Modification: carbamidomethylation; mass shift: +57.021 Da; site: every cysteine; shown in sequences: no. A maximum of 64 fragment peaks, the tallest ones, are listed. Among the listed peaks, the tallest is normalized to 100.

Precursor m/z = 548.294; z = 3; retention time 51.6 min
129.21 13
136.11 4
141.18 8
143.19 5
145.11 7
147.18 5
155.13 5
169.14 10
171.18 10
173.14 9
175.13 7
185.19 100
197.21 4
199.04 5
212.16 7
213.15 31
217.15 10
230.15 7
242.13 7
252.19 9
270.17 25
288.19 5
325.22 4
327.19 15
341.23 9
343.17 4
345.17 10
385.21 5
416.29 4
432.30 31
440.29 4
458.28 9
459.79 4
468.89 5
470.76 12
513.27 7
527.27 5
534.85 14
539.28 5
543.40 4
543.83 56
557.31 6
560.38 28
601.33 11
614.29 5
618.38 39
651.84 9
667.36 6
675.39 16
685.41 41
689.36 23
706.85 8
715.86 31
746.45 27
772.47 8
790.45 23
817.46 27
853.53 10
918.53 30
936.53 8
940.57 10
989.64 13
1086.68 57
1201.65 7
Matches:
1) VLGATDPATAADGSLRK - 99%
Backbone bonds with an ion: 14 of 16; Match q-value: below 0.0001; Organism: Prymnesium parvum; Neutral mass: 1641.860 Da; Stretches of unproven order: G13-S14, L15-R16
Annotation: {"129.21": "y1-H2O", "147.18": "y1", "171.18": "b4^2+", "185.19": "a2", "213.15": "b2", "242.13": "a3", "252.19": "b3-H2O or y4^2+", "270.17": "b3", "341.23": "b4", "416.29": "y3", "440.29": "b10-H2O^2+", "459.79": "y9^2+", "534.85": "y11-H2O^2+", "539.28": "b6-H2O", "543.40": "y5-NH3", "543.83": "y11^2+", "557.31": "b6", "560.38": "y5", "601.33": "y12^2+", "614.29": "b14^2+", "651.84": "y13^2+", "675.39": "y6", "706.85": "y15-H2O^2+", "715.86": "y15^2+", "746.45": "y7", "772.47": "y16^2+", "817.46": "y8", "918.53": "y9", "989.64": "y10", "1086.68": "y11", "1201.65": "y12"}

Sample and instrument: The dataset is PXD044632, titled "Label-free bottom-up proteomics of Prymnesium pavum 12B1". Biological source: Prymnesium parvum. Conditions of this sample: strain: 12B1; material: lyophilized cell pellet; extract: tryptic peptides (urea/SDS lysate). Proteins were digested with trypsin. The spectra come from Orbitrap Fusion, and fragmentation was by HCD. Fragment tolerance: 0.5 m/z.